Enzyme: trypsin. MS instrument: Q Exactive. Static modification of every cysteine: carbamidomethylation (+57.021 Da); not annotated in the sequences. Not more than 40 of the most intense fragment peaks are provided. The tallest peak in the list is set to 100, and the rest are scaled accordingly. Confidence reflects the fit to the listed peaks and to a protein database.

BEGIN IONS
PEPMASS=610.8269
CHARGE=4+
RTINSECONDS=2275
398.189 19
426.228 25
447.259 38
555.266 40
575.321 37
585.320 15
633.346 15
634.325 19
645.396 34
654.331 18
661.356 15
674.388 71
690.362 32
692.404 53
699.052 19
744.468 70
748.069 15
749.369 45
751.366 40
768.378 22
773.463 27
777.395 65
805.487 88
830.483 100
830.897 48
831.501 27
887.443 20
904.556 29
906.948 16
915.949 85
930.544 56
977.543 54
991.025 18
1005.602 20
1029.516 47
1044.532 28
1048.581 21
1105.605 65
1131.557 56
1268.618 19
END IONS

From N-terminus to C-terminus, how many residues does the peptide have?
24 residues long.

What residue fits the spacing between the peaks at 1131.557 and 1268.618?
The distance between the peaks is 137.061, which fits the residue mass of histidine (H), 137.059.

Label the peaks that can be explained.
y4 = 426.228, y5 +E = 555.266, y6 +V = 654.331, y7 +N = 768.378, y9 +LY = 1044.532, y10 +S = 1131.557, y11 +H = 1268.618, y14²⁺ +GAT = 749.369, y15²⁺ +Y = 830.897, y16²⁺ +L = 887.443, y17²⁺ +G = 915.949, y20²⁺ +GGL = 1029.516, y17-H2O²⁺ = 906.948, LGLY internal = 447.259

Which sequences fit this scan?
VGIIGGLGLYGATHSLYNVEGGHR - almost certain, 99%